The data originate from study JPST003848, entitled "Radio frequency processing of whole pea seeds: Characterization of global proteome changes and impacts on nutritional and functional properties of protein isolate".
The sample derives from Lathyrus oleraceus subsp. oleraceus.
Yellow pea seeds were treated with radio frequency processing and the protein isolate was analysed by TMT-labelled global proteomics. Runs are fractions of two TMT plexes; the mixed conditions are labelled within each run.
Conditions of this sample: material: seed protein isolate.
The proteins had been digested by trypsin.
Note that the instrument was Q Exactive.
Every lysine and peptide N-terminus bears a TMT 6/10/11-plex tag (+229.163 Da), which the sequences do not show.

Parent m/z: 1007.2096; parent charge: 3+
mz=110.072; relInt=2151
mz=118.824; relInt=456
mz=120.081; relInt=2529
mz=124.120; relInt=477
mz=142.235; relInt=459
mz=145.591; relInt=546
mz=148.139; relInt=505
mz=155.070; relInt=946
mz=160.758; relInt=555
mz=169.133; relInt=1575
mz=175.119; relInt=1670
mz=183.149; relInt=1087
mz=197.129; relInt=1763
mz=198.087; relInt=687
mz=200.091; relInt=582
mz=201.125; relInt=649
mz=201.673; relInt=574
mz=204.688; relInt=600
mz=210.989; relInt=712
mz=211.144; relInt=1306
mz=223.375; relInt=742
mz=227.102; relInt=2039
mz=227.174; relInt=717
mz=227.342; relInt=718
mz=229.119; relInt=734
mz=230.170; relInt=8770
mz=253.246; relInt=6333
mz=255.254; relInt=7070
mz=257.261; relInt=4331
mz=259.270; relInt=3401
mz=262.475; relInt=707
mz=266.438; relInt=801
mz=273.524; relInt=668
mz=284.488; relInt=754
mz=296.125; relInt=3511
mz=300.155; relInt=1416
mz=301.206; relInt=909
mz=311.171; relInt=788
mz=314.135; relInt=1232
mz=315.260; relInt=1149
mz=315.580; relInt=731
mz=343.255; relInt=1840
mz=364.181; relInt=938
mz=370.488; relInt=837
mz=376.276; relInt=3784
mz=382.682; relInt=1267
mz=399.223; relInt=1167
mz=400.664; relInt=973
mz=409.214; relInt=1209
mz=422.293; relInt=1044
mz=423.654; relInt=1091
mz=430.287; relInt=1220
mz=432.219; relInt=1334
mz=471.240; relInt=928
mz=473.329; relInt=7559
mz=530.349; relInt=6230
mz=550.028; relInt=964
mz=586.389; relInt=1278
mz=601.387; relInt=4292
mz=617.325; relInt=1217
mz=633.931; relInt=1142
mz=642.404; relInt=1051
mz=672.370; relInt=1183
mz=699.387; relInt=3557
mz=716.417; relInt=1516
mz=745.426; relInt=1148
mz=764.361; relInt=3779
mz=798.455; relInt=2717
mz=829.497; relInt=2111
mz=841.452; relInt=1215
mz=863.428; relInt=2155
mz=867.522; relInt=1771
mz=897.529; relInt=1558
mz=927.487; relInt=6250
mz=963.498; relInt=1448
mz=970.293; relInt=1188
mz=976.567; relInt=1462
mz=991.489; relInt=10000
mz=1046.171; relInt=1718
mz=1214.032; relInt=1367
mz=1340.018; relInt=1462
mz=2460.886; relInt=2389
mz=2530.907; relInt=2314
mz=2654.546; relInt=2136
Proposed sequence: SWGGM(+15.99)VQPESLLEGLLTFLDAGPK [very strong, 99%]
Modified residues: oxidation on M5; Theoretical neutral mass: 3018.6142 Da; Precursor error: -2.4 ppm; Explained intensity: 45%; Bonds covered: 12 of 23; Protein: UBX domain-containing protein (KIW84_043335, A0A9D4XF23); Precursor neutral mass: 3018.607 Da
Matched peaks: 376.276 -> y1 | 473.329 -> y2 | 530.349 -> y3 | 601.387 -> y4 | 716.417 -> y5 | 829.497 -> y6 | 976.567 -> y7 | 745.426 -> y12²⁺ | 617.325 -> b4 | 764.361 -> b5 | 863.428 -> b6 | 991.489 -> b7 | 699.387 -> y5-NH3 | 927.487 -> b7-CH4SO | 963.498 -> a7 | 296.125 -> int PES-H2O | 300.155 -> int LEG | 314.135 -> int PES | 120.081 -> imm(F) | 230.170 -> whole tag